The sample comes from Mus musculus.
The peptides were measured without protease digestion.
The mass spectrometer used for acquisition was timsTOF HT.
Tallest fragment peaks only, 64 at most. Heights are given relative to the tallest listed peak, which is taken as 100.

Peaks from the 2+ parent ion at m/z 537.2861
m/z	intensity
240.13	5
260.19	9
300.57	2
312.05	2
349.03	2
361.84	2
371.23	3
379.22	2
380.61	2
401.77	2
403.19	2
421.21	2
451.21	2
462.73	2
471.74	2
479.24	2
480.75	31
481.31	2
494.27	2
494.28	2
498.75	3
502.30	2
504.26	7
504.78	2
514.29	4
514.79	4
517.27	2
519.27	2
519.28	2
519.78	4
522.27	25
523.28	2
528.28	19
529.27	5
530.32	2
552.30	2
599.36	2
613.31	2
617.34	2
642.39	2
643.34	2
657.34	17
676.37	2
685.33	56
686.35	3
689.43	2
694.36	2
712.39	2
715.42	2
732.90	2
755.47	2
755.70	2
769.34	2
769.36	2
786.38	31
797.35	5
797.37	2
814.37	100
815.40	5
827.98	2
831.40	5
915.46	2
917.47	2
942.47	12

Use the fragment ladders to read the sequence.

Precursor record: m/z 537.2861 | charge 2+ | neutral mass 1072.558 Da.

y ions, from the C-terminus, starting at water plus a proton (19.018):
y2 260.19: +241.17 = possibly K + L/I (order not shown)
y4 552.30: +292.11 = possibly E + Y (order not shown)
y? 917.47: +365.17 = a gap of unknown composition
End of the y ladder to MH+: 156.09 = R

b ions in order from the N-terminus, measured from a proton (1.007):
b? 421.21: +420.20 = a gap of unknown composition
b? 522.27: +101.06 = T
b? 685.33: +163.06 = Y
b? 814.37: +129.04 = E
b? 942.47: +128.10 = K
Subtract the last b ion from the whole peptide (MH+, less water): 113.08 = L/I

The complement of y 917.47 lies 264.11 from b 421.21: possibly T + Y (order not shown)

That gives R[gap 264.11]TYEKL; these steps do not settle the rest. Leu and Ile weigh the same, so both are written L.

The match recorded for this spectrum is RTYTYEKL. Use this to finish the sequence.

264.11 = TY (calculated 264.111)
Calculated mass 1072.555 Da; observed 1072.558 Da.

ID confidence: 99%
Peak annotations: y2 at 260.19 | y4 at 552.30 | y7 at 917.47 | b3 at 421.21 | b4 at 522.27 | b5 at 685.33 | b6 at 814.37 | b7 at 942.47 | b7++ at 471.74 | y3-H2O at 371.23 | b4-H2O at 504.26 | b6-NH3 at 797.35 | b7-H2O++ at 462.73 | a4 at 494.27 | a5 at 657.34 | a6 at 786.38 | parent-H2O++ at 528.28